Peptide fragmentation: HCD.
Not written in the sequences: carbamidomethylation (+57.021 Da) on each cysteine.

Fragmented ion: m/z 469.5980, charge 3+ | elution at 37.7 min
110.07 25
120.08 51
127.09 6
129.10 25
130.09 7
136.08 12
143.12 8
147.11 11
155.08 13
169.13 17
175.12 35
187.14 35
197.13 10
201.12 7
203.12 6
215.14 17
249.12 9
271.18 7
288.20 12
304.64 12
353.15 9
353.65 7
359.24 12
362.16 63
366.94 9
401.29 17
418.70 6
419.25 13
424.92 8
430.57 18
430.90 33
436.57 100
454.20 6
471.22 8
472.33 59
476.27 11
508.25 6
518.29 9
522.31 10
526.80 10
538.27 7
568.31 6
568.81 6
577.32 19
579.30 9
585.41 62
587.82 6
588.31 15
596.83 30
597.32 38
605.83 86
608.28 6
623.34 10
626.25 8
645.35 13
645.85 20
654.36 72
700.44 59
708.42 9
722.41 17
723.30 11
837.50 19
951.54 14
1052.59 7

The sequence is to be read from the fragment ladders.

The precursor sits at m/z 469.5980 with charge 3+, so the neutral mass is 1405.772 Da.

Here is the y series, read from the C-terminus and starting from water plus a proton (19.018):
y1 175.12: +156.10 = R
y2 288.20: +113.08 = L/I
y3 401.29: +113.09 = L/I
y4 472.33: +71.04 = A
y5 585.41: +113.08 = L/I
y6 700.44: +115.03 = D
y7 837.50: +137.06 = H
y8 951.54: +114.04 = N
y9 1052.59: +101.05 = T
Step from the last y ion to MH+: 354.19 = an unread stretch

These singly charged ions give only part of the sequence: {354.19}TNHDLALLR. L = Leu or Ile.

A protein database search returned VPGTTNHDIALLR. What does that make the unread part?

Gap 354.19 -> VPGT (354.190)
Calculated mass 1405.768 Da; observed 1405.772 Da.

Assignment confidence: 0.99
What each peak is: y1 175.12, y2 288.20, y3 401.29, y4 472.33, y5 585.41, y6 700.44, y7 837.50, y7++ 419.25, y8 951.54, y8++ 476.27, y9 1052.59, y9++ 526.80, y10++ 577.32, y11++ 605.83, y12++ 654.36, y12+++ 436.57, b2 197.13, y2-NH3 271.18, y9-NH3++ 518.29, y10-H2O++ 568.31, y10-NH3++ 568.81, y11-H2O++ 596.83, y11-NH3++ 597.32, y12-H2O++ 645.35, y12-NH3++ 645.85, a2 169.13, internal PG-CO 127.09, internal PG 155.08, internal TTNH 454.20, internal PGTTN 471.22, imm. H 110.07